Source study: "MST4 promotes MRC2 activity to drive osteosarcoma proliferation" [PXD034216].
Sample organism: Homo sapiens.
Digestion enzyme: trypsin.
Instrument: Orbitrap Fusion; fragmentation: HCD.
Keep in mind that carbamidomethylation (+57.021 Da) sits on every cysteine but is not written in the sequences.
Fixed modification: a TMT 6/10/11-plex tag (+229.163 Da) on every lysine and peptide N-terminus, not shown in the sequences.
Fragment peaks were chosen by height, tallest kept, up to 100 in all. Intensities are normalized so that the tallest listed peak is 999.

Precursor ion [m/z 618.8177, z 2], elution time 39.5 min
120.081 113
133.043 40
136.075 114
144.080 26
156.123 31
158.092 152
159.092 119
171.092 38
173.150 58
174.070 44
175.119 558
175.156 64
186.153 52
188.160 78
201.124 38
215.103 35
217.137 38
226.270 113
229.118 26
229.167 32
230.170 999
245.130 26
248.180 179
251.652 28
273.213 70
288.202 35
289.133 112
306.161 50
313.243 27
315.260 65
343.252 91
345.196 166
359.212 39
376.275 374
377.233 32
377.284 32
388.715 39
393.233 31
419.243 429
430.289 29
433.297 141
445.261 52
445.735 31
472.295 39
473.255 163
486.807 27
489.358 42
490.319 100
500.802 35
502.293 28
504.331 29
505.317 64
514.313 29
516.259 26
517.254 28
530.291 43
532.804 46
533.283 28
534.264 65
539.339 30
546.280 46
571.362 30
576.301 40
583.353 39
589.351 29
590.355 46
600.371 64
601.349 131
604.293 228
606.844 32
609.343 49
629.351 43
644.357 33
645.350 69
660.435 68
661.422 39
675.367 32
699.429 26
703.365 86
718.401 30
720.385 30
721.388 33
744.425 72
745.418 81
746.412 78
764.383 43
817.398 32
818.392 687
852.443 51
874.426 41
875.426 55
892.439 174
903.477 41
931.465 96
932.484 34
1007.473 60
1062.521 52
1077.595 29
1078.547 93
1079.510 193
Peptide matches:
1. DQMVDIMR: secure
Mods: only the fixed ones
Calculated mass: 1235.6205 Da
Mass error: +0.3 ppm
Matched intensity: 49%
Bond coverage: 7 of 7
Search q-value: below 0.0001
Species: Homo sapiens
Precursor neutral mass: 1235.621 Da
Identified fragments: intact tag = 230.170; b5 = 818.392; y1 = 175.119; y3 = 419.243; b3 = 604.293; y7 = 892.439; b1 = 345.196; b2 = 473.255; y1-NH3 = 158.092; y2-NH3 = 289.133; b6 = 931.465; b4 = 703.365; y4 = 534.264; a2 = 445.261; b7 = 1062.521; y2 = 306.161; y6 = 764.383; y7-H2O = 874.426; a6 = 903.477; a3 = 576.301; a4 = 675.367; y4-H2O = 516.259